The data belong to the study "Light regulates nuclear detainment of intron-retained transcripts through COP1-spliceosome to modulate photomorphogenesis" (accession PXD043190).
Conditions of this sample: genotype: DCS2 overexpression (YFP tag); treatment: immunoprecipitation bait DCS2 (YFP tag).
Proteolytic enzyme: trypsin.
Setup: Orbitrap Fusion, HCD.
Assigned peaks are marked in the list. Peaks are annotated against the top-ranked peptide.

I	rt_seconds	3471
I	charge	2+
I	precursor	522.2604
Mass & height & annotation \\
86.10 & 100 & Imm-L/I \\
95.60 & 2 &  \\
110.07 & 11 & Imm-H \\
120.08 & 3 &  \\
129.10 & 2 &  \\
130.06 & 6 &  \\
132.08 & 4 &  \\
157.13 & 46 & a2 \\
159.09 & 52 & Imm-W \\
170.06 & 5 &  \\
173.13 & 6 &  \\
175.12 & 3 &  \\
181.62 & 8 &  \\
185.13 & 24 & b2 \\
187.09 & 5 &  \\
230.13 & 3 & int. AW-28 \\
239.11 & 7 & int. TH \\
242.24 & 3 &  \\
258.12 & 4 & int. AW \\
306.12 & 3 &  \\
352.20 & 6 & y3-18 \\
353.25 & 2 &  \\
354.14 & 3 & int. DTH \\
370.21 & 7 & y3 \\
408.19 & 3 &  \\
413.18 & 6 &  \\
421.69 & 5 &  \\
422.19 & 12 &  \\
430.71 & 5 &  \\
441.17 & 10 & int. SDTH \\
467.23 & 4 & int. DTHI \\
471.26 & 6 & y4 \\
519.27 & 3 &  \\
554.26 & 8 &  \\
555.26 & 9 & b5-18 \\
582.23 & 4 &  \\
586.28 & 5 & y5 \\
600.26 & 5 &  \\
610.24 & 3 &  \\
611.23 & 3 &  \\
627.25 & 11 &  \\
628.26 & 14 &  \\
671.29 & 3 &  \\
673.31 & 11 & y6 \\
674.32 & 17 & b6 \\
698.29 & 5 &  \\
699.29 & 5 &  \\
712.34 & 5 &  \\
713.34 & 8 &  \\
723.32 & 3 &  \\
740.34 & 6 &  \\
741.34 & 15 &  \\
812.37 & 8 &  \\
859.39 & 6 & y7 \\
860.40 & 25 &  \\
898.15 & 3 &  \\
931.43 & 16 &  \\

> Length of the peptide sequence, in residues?
Residue count: 9.

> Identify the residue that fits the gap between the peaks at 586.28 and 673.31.
The difference is 87.03, which corresponds to serine (S), residue mass 87.03.

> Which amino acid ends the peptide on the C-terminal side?
Threonine, symbol T.

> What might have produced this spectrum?
IAWSDTHIT (98%)